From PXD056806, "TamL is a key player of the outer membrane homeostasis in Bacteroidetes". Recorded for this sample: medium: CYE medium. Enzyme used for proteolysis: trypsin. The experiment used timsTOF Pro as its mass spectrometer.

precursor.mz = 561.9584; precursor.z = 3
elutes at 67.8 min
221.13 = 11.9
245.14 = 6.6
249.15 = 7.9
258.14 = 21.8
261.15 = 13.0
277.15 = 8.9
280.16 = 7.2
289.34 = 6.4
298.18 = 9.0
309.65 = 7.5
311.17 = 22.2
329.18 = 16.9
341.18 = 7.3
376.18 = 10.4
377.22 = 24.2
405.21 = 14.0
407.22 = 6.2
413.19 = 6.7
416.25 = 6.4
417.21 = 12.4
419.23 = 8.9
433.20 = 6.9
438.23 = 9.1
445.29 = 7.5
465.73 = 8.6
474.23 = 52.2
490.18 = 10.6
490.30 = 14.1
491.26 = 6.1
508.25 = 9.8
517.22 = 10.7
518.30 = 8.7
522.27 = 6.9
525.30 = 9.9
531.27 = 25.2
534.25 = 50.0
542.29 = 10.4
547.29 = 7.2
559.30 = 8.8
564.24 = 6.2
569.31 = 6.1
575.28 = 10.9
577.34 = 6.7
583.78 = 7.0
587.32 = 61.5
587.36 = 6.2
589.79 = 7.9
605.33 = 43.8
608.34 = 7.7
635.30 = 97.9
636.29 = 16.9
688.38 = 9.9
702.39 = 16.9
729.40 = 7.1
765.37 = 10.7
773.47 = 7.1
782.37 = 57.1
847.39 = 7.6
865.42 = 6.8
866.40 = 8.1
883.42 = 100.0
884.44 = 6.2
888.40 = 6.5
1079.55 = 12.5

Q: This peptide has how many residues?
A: Peptide length = 16 residues.

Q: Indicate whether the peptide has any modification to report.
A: Negative.

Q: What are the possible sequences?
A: LYAGLSPVTFTSADNK, probability 99%

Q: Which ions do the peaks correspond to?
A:
258.14 GLS internal
261.15 y(2)
277.15 b(2)
280.16 LSP-H2O internal
298.18 LSP internal
329.18 AGLS internal
376.18 y(3)
377.22 a(4)
405.21 b(4)
433.20 y(8)-H2O²⁺
490.30 a(5)
517.22 y(5)-NH3
518.30 b(5)
531.27 y(10)-H2O²⁺
534.25 y(5)
575.28 y(11)-NH3²⁺
583.78 y(11)²⁺
587.32 b(6)-H2O
605.33 b(6)
635.30 y(6)
702.39 b(7)
782.37 y(7)
865.42 y(8)-H2O
866.40 y(8)-NH3
883.42 y(8)
1079.55 y(10)

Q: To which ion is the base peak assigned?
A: The ion y(8) accounts for m/z 883.42: the last 8 residues (TFTSADNK), charge 1+.